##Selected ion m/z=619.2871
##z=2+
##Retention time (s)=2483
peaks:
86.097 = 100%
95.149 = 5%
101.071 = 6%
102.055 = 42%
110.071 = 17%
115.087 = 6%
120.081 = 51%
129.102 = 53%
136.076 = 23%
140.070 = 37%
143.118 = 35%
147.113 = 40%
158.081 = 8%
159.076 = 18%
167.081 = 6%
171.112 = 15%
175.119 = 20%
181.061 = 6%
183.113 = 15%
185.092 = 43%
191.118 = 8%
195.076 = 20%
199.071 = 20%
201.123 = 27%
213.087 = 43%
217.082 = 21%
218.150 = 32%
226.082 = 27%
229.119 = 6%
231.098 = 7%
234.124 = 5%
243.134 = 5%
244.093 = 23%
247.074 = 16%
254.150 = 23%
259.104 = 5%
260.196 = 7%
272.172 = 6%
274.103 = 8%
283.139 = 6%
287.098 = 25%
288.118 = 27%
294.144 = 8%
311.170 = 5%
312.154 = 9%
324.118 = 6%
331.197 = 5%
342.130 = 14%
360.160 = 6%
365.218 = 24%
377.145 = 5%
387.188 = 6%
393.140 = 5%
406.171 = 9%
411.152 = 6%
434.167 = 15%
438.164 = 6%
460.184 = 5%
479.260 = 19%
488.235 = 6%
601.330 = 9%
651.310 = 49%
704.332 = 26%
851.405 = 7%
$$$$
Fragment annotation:
147.113	y1
218.150	y2
365.218	y3
479.260	y4
651.310	y6
231.098	b2
129.102	y1-H2O
201.123	y2-NH3
213.087	b2-H2O
342.130	b3-H2O
102.055	a1
287.098	int. GDN
377.145	int. DNF
434.167	int. GDNF
86.097	imm L/I
120.081	imm F
Shortlist:
1. ETENIGDNFAK (prob. 99%)
Calculated monoisotopic mass: 1236.5622 Da
Mass error: -2.1 ppm
Share of listed intensity explained: 47%
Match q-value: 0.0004
Protein: T-complex protein 1 subunit eta (CCT7, P42943)
Protein positions: 484-494
Organism: Saccharomyces cerevisiae
Precursor neutral mass: 1236.560 Da
Specificity: one end was not made by the enzyme
Stretches of unproven order: E1-T2, E3-I5, G6-D7

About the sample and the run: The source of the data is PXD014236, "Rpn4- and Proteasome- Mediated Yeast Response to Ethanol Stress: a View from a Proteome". The sample was prepared from Saccharomyces cerevisiae. Conditions of this sample: medium: YPD. Enzyme used for proteolysis: trypsin. Tandem mass spectra were obtained on Q Exactive HF.